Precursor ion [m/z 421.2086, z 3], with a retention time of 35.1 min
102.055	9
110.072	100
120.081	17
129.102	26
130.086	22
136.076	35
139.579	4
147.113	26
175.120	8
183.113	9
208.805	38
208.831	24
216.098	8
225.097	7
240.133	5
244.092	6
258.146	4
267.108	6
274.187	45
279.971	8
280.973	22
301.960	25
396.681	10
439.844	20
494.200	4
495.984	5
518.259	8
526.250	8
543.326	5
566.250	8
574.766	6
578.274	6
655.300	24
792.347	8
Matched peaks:
imm E: 102.055
imm H: 110.072
y1-H2O: 129.102
y1-NH3: 130.086
imm Y: 136.076
y1: 147.113
NE-CO internal: 216.098
NE internal: 244.092
y2-H2O: 258.146
HE internal: 267.108
y6++: 396.681
y4: 526.250
y9-NH3++: 566.250
y9++: 574.766
y5: 655.300
y6: 792.347
Suggested sequence: LNELHESYEK - 99%
Modifications: none; Backbone bonds with an ion: 5 of 9; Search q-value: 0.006; Neutral mass: 1260.604 Da; Order taken from the database: N2-L4, S7-E9

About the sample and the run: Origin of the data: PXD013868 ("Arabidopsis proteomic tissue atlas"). The material is from Arabidopsis thaliana. Recorded for this sample: strain: Columbia-0; genotype: wild type. The proteins were cleaved with trypsin. Measured on Q Exactive HF (HCD).